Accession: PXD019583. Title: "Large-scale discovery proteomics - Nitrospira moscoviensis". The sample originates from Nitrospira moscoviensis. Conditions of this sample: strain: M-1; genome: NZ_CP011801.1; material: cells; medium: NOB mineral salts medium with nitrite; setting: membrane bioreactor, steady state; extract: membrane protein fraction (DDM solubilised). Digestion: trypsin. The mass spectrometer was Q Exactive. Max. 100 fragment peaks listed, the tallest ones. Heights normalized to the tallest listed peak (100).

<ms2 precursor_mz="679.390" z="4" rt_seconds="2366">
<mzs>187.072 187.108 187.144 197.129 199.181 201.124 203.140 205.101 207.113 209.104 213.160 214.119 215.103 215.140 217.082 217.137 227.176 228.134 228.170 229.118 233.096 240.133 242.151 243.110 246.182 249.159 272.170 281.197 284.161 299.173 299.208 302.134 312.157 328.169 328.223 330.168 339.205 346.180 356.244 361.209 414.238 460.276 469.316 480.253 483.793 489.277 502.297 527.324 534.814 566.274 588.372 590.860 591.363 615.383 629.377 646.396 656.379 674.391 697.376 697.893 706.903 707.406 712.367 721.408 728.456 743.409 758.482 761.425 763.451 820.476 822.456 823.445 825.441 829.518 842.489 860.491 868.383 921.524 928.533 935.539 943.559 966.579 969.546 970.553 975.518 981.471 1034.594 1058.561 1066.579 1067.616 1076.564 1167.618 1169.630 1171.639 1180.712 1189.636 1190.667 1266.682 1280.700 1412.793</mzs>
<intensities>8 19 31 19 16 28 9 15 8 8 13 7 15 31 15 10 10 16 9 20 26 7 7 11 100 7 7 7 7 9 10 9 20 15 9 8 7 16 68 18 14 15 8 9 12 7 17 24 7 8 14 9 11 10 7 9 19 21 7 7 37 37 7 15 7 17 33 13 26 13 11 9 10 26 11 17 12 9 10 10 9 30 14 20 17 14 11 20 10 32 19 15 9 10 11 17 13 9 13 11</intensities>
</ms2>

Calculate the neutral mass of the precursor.
It comes to 2713.531 Da, via (m/z − 1.00728) × 4.

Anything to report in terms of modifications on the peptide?
No, there is none to report.

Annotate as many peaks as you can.
246.18 y2 +VK
361.21 y3 +D
460.28 y4 +V
588.37 y5 +K
758.48 y7 +GL
829.52 y8 +A
966.58 y9 +H
483.79 y9 2+
1067.62 y10 +T
1180.71 y11 +L
590.86 y11 2+
656.38 y12 2+ +M
1412.79 y13 +T
706.90 y13 2+
763.45 y14 2+ +I
299.21 b3 +GKI
414.24 b4 +D
527.32 b5 +L
674.39 b6 +F
761.43 b7 +S
860.49 b8 +V
975.52 b9 +D
1076.56 b10 +T
1189.64 b11 +L
228.17 y2-H2O
697.89 y13-H2O 2+
281.20 b3-H2O
743.41 b7-H2O
842.49 b8-H2O
1058.56 b10-H2O
1171.64 b11-H2O
646.40 a6
242.15 internal-AGL
302.13 internal-SVD
312.16 internal-DTL-H2O
328.17 internal-ITM-H2O
328.22 internal-TLI
330.17 internal-DTL
346.18 internal-ITM
591.36 y11 2+ isotope
707.41 y13 2+ isotope

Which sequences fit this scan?
GKIDLFSVDTLITMLTHAGLKVDVK (strong)